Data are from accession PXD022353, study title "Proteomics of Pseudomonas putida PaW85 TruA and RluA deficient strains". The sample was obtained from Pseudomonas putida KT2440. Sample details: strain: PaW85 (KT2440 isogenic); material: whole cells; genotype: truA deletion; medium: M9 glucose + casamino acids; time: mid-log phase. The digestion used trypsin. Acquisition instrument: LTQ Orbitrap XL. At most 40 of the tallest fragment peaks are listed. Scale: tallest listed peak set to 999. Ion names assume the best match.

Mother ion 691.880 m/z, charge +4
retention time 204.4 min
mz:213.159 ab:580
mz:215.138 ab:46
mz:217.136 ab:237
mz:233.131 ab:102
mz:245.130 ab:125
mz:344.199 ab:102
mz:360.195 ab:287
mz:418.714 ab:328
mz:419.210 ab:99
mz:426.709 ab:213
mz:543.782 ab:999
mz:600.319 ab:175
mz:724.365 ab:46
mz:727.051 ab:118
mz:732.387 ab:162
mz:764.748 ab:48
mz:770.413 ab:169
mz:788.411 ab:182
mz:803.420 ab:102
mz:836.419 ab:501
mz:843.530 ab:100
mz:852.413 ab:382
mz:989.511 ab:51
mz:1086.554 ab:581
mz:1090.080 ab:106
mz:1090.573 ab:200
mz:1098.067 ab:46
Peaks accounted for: 213.159 = b2, 344.199 = b3, 426.709 = y7++, 732.387 = y19+++, 788.411 = y7-CH4SO, 852.413 = y7, 1098.067 = y19++
Leading candidate: LVMLLTNSPSIRDVILFPHM[Oxidation]RPQA
Certainty: tentative, 45%
Could also be: LVM[Oxidation]LLTNSPSIRDVILFPHMRPQA (speculative, 15%)
Localization is not certain.